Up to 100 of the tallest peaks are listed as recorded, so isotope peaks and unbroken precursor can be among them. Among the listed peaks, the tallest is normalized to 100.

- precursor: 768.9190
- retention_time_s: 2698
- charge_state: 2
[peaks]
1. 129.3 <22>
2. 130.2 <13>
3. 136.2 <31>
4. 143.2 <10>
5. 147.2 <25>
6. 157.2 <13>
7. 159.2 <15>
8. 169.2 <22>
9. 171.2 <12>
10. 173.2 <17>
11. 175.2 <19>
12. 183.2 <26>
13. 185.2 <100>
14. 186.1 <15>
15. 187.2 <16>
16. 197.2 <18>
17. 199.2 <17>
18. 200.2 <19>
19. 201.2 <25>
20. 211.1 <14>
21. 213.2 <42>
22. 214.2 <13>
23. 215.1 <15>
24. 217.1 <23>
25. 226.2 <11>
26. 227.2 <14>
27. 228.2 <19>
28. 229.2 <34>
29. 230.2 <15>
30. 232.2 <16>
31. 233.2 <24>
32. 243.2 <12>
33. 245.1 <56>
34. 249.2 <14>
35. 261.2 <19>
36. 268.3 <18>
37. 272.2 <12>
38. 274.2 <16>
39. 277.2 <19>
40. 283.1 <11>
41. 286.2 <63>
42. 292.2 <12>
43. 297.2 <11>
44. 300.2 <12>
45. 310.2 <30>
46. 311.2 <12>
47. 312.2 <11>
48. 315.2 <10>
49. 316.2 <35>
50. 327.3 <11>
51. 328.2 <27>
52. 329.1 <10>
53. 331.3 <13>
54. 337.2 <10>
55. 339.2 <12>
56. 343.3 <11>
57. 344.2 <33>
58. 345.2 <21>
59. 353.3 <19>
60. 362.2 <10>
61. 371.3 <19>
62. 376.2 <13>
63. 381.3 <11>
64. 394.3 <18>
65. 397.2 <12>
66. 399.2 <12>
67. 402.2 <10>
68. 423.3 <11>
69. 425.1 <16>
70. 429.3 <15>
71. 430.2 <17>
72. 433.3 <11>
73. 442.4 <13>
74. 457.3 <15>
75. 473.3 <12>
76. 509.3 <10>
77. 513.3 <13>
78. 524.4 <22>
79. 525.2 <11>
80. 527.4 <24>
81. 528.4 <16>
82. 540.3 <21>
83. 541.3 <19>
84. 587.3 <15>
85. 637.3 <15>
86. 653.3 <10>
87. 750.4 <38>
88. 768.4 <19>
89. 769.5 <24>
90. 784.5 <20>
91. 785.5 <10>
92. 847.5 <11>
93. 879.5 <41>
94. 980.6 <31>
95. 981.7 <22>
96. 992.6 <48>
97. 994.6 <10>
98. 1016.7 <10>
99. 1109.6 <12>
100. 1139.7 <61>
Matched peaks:
* 147.2 = y1 +K
* 423.3 = y3 +LY
* 524.4 = y4 +T
* 784.5 = y6 +FL
* 980.6 = y8 +PV
* 213.2 = b2 +IV
* 328.2 = b3 +D
* 540.3 = b5-NH3
* 185.2 = a2
* 300.2 = a3
* 310.2 = y2 or b3-H2O
* 442.4 = b4 or y7 2+
* 637.3 = b6-NH3 or y5
* 136.2 = immonium Y
* 785.5 = y6 isotope
* 981.7 = y8 isotope
Suggested sequence: IVDNDPVFLTLYK
Probability correct: 0.99
PTMs: none
Calculated mass: 1535.8235 Da
Explained intensity: 22%
Source protein: Eukaryotic translation initiation factor 3 subunit L (552056, A0A7M7R857)

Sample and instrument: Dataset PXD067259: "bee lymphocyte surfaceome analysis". Taxonomy: Apis mellifera. Sample details: material: hemocytes; extract: cell-surface tryptic shaving peptides. Enzyme used for proteolysis: trypsin. The peptide ions were fragmented by HCD; the mass spectrometer was Orbitrap Exploris 240. Expect fragment mass errors of up to 0.5 m/z.